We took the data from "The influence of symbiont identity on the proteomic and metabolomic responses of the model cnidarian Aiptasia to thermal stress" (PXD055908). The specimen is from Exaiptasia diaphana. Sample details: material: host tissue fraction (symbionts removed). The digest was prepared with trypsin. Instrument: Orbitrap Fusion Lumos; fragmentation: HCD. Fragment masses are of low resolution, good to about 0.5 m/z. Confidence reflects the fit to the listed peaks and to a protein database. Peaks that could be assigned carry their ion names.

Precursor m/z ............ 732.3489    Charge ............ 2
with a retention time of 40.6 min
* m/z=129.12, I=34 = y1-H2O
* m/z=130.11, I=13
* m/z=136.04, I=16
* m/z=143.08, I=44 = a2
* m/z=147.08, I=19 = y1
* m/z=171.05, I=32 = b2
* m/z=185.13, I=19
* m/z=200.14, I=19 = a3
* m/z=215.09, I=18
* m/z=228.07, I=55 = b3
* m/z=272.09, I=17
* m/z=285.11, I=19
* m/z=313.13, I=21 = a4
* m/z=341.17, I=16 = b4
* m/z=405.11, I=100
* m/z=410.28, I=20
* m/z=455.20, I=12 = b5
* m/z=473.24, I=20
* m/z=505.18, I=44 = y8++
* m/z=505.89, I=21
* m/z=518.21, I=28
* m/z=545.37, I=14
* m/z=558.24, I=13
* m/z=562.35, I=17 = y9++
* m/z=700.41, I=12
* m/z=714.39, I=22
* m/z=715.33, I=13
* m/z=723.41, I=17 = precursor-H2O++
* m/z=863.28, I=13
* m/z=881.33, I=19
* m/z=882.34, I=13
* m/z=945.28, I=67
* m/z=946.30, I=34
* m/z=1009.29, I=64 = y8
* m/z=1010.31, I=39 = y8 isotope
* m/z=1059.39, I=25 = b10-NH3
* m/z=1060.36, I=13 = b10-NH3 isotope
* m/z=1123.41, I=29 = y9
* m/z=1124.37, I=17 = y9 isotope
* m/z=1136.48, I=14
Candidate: AVGLNPM[+15.9949]M[+15.9949]DDIQK
Confidence in the match: 90%
Modified residues: oxidation on M7 and oxidation on M8
Calculated mass: 1462.6796 Da